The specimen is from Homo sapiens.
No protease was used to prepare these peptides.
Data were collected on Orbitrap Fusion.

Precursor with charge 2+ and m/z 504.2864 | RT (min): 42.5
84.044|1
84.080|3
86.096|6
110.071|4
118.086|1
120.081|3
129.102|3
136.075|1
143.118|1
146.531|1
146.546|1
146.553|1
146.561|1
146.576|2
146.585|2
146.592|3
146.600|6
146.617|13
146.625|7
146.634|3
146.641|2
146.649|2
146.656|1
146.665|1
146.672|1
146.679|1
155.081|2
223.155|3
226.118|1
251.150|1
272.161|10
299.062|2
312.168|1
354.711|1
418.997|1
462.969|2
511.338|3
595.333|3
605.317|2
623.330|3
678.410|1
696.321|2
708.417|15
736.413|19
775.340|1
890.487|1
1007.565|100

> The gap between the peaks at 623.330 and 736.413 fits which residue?
With a residue mass of 113.084, leucine or isoleucine (L/I) matches the gap of 113.083.

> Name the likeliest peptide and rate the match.
HIRESIPGV
Probability: 95%
Not ruled out: none

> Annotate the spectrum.
84.044 = imm E-H2O; 86.096 = imm L/I; 110.071 = imm H; 118.086 = y1; 223.155 = a2; 251.150 = b2; 272.161 = y3; 312.168 = b5²⁺; 595.333 = a5; 605.317 = b5-H2O; 623.330 = b5; 708.417 = a6; 736.413 = b6; 890.487 = b8; 1007.565 = precursor

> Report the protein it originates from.
Mitochondrial tRNA methylthiotransferase CDK5RAP1 (CDK5RAP1, Q96SZ6), residues 428 to 436.